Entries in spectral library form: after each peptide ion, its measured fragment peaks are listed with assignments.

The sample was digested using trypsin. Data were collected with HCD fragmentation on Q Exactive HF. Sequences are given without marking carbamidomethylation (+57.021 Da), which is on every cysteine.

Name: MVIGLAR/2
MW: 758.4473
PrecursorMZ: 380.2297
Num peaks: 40
104.053 34 M immonium
110.071 11
112.076 3
115.087 3
120.081 5
129.102 8
130.065 4
147.113 3
155.094 3
158.100 45
169.133 11
171.112 5 int. IG
175.118 27 y1
185.164 4
187.144 3
192.138 4
197.128 4
203.121 100 a2
208.108 4
222.102 7
226.117 3
229.129 12 y2-NH3
231.115 19 b2
246.155 4 y2
249.097 4
266.124 9
277.190 5
282.179 4
284.195 5 int. IGL
297.064 3
303.177 4
342.213 3 y3-NH3
345.164 3
359.240 4 y3
362.242 21
399.233 7 y4-NH3
416.260 48 y4
512.318 6 y5-NH3
529.344 96 y5
628.412 18 y6
Est. probability: 99%

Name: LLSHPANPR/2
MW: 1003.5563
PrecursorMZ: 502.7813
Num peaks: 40
101.071 13
104.053 10
110.071 49 H immonium
129.066 5
129.102 27
136.075 13
147.113 10
169.133 12
175.118 10 y1
178.133 7
179.092 6
181.109 5
197.103 14 int. SH-CO
197.128 6
199.180 20 a2
208.071 5
209.103 16
217.132 5 b4-H2O++
225.098 22 int. SH
227.102 6
227.175 7 b2
245.128 5
255.144 7 y2-NH3
258.108 9
272.171 7 y2
283.139 6 int. PAN
299.061 11
335.192 6
337.178 5
346.184 12 y6++
435.197 8
537.276 6 y5-NH3
554.303 100 y5
598.258 7
606.344 5
669.298 7
691.363 7 y6
707.394 5
713.346 5
778.393 23 y7
Est. probability: 90%